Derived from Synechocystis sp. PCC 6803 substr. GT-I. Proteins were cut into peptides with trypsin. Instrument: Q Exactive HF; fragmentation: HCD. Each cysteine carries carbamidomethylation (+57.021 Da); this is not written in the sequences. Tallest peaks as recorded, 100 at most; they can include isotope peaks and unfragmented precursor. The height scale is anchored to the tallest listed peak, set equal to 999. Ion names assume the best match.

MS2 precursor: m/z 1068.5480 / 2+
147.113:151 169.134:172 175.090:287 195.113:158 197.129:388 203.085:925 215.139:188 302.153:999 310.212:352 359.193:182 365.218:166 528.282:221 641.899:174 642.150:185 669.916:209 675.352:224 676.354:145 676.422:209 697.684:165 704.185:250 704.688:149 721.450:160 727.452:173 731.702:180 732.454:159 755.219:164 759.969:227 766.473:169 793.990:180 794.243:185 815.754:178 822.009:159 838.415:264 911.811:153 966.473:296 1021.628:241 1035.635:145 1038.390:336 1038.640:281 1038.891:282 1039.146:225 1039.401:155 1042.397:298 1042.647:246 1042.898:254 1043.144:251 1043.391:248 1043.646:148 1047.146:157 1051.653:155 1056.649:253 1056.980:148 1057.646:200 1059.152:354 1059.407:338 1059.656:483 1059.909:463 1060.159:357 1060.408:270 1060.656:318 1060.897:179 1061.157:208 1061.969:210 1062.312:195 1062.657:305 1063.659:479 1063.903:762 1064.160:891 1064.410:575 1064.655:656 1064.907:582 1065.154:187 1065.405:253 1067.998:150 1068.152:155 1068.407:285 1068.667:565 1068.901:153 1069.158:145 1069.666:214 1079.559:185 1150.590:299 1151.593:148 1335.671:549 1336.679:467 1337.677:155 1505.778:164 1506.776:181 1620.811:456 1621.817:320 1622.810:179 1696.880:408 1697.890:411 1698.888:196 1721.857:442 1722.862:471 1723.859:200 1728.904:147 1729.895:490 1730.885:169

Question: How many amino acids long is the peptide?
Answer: It contains 19 residues.

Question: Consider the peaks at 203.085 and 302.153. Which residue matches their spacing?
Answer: The residue matching the gap of 99.068 is valine (V), residue mass 99.068.

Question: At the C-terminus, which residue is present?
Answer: It is lysine (K).

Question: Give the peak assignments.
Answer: 147.113 [y1] | 175.090 [a2] | 203.085 [b2] | 302.153 [b3] | 365.218 [y3] | 528.282 [y4] | 675.352 [y5] | 676.354 [y5 iso1] | 838.415 [y6] | 966.473 [y7] | 1079.559 [y8] | 1150.590 [y9] | 1151.593 [y9 iso1] | 1335.671 [y11] | 1336.679 [y11 iso1] | 1337.677 [y11 iso2] | 1505.778 [y13] | 1506.776 [y13 iso1] | 1620.811 [y14] | 1621.817 [y14 iso1] | 1622.810 [y14 iso2] | 1721.857 [y15] | 1722.862 [y15 iso1] | 1723.859 [y15 iso2]

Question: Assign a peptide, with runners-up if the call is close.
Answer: AMVITN[+0.9840]GIGQAIQYFYAFK
Chance of being right: 0.99

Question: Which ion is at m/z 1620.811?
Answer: At m/z 1620.811 the ion is y14, which denotes the last 14 residues (NGIGQAIQYFYAFK), charge 1+.

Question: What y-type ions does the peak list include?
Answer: y1, y3, y4, y5, y6, y7, y8, y9, y11, y13, y14 and y15.

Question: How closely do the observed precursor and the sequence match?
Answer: A theoretical m/z of 1068.5454 puts the error at +2.5 ppm.

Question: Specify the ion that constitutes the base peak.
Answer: m/z 302.153 is labelled b3, which refers to the first 3 residues (AMV), charge 1+.